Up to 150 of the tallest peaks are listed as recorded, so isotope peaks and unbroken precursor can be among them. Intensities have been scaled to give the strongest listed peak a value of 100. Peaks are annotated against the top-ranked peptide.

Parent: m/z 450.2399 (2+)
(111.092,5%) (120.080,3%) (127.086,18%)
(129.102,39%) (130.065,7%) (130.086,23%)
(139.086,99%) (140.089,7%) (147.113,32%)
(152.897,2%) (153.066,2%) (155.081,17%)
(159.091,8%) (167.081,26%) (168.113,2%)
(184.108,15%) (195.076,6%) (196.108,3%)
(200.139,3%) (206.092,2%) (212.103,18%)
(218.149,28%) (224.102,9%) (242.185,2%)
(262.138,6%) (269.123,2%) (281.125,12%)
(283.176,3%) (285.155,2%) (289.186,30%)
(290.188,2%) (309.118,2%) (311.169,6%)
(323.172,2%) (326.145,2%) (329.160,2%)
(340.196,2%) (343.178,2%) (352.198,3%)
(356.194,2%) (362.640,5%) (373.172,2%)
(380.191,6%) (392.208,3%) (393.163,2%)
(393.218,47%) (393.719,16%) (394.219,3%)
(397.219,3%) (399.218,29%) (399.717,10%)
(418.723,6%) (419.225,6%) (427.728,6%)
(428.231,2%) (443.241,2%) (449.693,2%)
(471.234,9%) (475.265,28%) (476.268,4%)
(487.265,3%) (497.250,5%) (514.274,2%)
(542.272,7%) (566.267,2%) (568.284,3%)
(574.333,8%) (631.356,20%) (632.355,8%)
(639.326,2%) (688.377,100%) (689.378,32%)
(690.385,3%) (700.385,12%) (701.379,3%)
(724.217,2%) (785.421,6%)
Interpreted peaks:
y1: 147.113
y2: 218.149
y3: 289.186
y4: 475.265
y5: 574.333
y6: 631.356
y7: 688.377
y8++: 393.218
b2: 212.103
b3: 269.123
b4: 326.145
y1-H2O: 129.102
y1-NH3: 130.086
y2-H2O: 200.139
a2: 184.108
internal PG-CO: 127.086
internal PG: 155.081
internal PGGV: 311.169
internal WAA: 329.160
internal GVW: 343.178
internal VWAA: 428.231
internal PGGVW: 497.250
internal PGGVWA: 568.284
immonium W: 159.091
y3 isotope: 290.188
y8++ isotope: 393.719
y8++ 2nd isotope: 394.219
y4 isotope: 476.268
y6 isotope: 632.355
y7 isotope: 689.378
y7 2nd isotope: 690.385
Peptide candidates:
1. [+57.0215]-GPGGVWAAK - more likely than not

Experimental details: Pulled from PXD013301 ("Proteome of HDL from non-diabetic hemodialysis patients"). organism=Homo sapiens. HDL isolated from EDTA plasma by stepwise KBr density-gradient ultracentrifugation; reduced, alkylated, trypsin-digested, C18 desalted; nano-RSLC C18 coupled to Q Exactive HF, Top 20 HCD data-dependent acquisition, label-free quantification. Conditions of this sample: material: HDL from plasma; clinical group: healthy control (potential kidney donor). Digestion enzyme: trypsin.